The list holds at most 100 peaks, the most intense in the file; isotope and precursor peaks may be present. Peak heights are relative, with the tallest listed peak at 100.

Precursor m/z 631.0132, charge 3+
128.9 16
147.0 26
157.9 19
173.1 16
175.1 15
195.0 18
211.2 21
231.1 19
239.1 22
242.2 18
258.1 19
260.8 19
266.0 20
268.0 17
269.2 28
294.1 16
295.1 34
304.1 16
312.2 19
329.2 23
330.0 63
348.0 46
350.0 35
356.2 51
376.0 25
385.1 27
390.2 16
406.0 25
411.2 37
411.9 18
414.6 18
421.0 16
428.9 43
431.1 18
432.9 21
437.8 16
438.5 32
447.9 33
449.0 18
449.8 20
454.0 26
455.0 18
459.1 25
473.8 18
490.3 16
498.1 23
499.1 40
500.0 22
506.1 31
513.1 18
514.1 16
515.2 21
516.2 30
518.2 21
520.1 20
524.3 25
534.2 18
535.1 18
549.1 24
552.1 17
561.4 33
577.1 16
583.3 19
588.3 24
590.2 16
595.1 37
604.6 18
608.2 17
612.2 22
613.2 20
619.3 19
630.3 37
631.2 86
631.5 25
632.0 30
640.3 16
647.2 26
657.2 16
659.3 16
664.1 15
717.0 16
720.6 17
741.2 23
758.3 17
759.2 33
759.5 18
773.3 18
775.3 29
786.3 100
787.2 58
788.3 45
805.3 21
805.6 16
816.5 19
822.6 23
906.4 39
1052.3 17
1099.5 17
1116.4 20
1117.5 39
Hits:
#1 EM(+15.99)AVSLQPLTGLLDFIK - 90%
Theoretical neutral mass: 1890.0172 Da | Mass error: +0.3 ppm | Bond coverage: 8 of 16 | Protein: HAD-superfamily hydrolase, subfamily IA, variant 3 (Tery_0409, Q119F1) | Protein positions: 78-94 | Organism: Trichodesmium erythraeum | Observed mass: 1890.018 Da
Interpreted peaks: 147.0 -> y1+; 330.0 -> b3-H2O+; 348.0 -> b3+; 390.2 -> y3-NH3+; 454.0 -> y8++; 534.2 -> b5+; 647.2 -> b6+; 758.3 -> b7-NH3+; 775.3 -> b7+; 805.3 -> y7+; 816.5 -> b15++; 906.4 -> y8+

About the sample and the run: Organism: Trichodesmium erythraeum IMS101. Enzymatic digestion was performed using trypsin. The instrument was Orbitrap Fusion. MS2 resolution: low (0.5 m/z tolerance).